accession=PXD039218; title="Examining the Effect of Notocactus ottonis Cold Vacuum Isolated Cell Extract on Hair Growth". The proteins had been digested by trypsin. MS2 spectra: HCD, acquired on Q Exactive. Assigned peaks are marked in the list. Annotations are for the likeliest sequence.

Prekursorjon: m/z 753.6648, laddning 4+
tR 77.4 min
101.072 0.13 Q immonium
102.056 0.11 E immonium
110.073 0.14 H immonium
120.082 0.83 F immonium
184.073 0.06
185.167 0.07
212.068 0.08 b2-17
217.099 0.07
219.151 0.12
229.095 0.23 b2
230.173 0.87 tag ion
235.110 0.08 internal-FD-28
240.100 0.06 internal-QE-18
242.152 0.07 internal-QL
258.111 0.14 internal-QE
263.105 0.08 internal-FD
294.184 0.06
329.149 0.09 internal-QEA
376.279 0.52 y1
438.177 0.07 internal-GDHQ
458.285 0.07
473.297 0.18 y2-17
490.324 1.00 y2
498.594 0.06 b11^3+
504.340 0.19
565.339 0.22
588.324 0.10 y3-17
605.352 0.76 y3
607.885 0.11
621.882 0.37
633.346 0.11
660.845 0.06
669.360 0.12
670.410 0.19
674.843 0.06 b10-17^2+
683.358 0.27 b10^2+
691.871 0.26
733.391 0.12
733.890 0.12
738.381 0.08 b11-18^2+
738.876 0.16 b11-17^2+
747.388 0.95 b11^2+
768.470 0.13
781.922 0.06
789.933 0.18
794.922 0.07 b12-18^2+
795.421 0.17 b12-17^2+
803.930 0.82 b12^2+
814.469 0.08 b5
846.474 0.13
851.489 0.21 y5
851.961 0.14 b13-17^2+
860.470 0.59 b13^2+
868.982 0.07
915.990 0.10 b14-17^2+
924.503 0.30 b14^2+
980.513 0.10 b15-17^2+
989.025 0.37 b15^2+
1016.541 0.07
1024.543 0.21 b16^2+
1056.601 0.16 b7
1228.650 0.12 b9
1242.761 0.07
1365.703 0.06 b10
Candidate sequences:
1. NNIDK(tmt)LEGDHQLIQEALVFDNK(tmt), confident
PTMs: a TMT 6/10/11-plex tag on K5 and a TMT 6/10/11-plex tag on K22
Molecular formula: C127[13C]8H217N33[15N]2O42
Precursor error: +5.7 ppm
Bonds covered: 15 of 21
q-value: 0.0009
From protein: Alpha-actinin-2 (Actn2, Q9JI91)
Neutral mass: 3010.630 Da